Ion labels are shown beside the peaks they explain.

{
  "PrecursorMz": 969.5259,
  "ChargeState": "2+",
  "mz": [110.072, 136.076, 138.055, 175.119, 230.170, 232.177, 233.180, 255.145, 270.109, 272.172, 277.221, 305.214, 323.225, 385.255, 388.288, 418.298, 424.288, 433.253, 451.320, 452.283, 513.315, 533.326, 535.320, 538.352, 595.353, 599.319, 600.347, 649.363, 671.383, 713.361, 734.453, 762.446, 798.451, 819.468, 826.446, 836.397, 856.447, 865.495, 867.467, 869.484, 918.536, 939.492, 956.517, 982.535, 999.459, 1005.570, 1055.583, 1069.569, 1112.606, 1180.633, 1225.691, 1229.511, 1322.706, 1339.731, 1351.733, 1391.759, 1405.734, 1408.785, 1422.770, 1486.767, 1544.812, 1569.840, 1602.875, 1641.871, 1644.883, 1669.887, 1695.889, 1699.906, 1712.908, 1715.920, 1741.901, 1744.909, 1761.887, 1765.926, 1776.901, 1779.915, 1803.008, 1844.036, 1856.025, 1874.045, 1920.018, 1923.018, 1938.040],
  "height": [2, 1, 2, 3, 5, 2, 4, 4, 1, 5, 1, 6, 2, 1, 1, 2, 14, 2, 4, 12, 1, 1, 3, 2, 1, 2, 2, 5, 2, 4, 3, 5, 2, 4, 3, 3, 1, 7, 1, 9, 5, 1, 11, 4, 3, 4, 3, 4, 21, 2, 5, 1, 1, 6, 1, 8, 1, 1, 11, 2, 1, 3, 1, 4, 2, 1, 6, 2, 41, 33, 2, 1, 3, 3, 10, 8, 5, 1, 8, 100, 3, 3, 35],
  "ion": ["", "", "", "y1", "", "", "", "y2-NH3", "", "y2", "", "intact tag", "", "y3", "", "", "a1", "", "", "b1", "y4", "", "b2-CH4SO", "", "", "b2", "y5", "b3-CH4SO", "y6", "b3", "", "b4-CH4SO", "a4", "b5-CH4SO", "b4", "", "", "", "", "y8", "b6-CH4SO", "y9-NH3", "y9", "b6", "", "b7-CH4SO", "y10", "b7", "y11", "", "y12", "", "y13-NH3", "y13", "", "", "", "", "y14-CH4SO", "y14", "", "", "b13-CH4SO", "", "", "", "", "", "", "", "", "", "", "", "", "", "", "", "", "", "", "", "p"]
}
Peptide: [TMTpro]-FM[Oxidation]NIGVSPTASQLPR, 99%
PTMs: a TMTpro tag on the N-terminus and oxidation on M2 | Chemical formula: C79[13C]7H141N21[15N]2O25S | Theoretical neutral mass: 1937.0365 Da | Precursor mass error: +0.4 ppm | Matched intensity: 40% | Bond coverage: 13 of 14 | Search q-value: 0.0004 | Protein match: Serine protease 23 (PRSS23, A0A9F3QUH7) | Organism: Python bivittatus | Measured neutral mass: 1937.037 Da

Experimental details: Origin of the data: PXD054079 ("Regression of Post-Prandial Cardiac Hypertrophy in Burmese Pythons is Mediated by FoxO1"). This one is from Python bivittatus. Recorded for this sample: material: heart ventricle tissue; mixed: pooled feeding timepoints (TMT multiplex). For digestion, trypsin was used. Instrument used: Q Exactive HF-X. Processing: isotope clusters collapsed and converted to charge 1; other peaks left as measured.